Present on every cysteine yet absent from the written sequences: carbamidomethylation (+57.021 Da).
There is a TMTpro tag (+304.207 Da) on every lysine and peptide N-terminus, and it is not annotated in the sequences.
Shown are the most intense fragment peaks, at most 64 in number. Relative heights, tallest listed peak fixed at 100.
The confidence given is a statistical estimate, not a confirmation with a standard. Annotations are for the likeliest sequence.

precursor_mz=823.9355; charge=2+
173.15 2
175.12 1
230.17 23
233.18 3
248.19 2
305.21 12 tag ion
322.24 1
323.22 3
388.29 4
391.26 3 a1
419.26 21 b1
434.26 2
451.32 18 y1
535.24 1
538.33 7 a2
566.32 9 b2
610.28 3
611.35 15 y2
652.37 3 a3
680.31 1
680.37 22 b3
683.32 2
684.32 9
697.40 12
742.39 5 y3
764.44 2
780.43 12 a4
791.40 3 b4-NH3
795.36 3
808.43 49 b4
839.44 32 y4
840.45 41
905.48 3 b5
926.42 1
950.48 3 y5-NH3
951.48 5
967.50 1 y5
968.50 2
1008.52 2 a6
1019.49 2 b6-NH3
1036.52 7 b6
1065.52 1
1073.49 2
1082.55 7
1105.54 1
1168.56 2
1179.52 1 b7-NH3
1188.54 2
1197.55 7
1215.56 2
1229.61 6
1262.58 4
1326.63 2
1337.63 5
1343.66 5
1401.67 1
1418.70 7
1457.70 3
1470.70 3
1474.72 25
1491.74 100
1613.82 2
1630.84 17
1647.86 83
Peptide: NFNQPMCK (confidence 99%)
Molecular formula: C59[13C]14H117N15[15N]4O19S2
Monoisotopic mass: 1645.8566 Da
Matched intensity: 36%
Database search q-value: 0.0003
Source protein: Succinyl-CoA:3-ketoacid-coenzyme A transferase (OXCT1, A0A9F2KWL1)
Location: 240-247
Species: Python bivittatus
Precursor neutral mass: 1645.856 Da
Stretches of unproven order: none

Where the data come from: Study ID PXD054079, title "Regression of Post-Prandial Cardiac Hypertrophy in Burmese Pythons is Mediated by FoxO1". organism=Python bivittatus. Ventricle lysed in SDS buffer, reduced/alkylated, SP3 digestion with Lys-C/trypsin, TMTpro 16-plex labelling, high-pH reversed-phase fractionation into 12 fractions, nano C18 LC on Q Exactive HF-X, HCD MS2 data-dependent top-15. The sample: material: heart ventricle tissue; mixed: pooled feeding timepoints (TMT multiplex). The peptides result from digestion with trypsin. The mass spectrometer used for acquisition was Q Exactive HF-X. The software merged each recognised isotope cluster into one peak at charge 1.